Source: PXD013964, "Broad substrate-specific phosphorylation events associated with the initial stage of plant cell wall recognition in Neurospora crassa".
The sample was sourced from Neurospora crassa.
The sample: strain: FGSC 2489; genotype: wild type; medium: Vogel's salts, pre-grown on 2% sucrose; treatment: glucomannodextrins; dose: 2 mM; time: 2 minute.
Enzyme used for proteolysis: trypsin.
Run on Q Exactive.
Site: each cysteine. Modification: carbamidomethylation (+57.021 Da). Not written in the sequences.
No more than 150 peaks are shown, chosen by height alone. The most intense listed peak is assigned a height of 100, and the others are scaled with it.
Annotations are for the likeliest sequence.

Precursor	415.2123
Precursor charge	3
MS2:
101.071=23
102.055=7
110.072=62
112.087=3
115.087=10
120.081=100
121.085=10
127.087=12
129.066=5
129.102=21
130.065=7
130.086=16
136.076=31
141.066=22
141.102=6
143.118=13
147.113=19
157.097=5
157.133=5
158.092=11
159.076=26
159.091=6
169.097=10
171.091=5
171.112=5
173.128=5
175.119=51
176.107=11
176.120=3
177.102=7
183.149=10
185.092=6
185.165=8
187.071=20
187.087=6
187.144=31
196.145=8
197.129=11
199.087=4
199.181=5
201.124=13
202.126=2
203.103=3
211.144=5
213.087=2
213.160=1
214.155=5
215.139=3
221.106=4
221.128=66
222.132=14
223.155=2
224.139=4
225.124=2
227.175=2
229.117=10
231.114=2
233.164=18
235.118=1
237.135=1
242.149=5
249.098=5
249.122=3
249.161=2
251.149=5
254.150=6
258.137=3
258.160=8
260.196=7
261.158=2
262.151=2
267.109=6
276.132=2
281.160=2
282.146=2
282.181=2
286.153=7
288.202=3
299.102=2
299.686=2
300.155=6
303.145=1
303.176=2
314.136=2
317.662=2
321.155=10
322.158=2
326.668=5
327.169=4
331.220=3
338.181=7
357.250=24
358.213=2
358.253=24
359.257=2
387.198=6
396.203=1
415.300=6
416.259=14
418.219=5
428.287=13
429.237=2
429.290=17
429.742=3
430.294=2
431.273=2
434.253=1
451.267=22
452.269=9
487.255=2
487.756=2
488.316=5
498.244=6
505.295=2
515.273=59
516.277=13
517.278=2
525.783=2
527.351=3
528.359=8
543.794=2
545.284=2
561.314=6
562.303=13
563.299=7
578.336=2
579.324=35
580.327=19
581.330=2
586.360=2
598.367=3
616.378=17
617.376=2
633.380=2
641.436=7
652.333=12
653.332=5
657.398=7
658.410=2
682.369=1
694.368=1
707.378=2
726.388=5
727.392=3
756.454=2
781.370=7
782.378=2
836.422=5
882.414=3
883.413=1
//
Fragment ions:
120.081  Imm-F
110.072  Imm-H
515.273  y4
175.119  y1
233.164  a2
516.277  y4 M+1
652.333  y5
158.092  y1-NH3
121.085  Imm-F M+1
102.055  Imm-E
781.370  y6
498.244  y4-NH3
159.091  Imm-W
418.219  y3
326.668  y5++
653.332  y5 M+1
327.169  y5++ M+1
112.087  Imm-R-NH3
176.120  y1 M+1
258.137  y4++
882.414  y7
782.378  y6 M+1
517.278  y4 M+2
261.158  b2
883.413  y7 M+1
Candidates:
* LFTTEHPGWR: very strong, 99%
Mods: none | Formula: C58H82N16O15 | Calculated mass: 1242.6146 Da | Share of listed intensity explained: 30% | Bond coverage: 7 of 9 | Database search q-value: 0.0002 | Protein: Sec23/Sec24 family protein (NCU06868, Q7S0J9) | Neutral mass: 1242.615 Da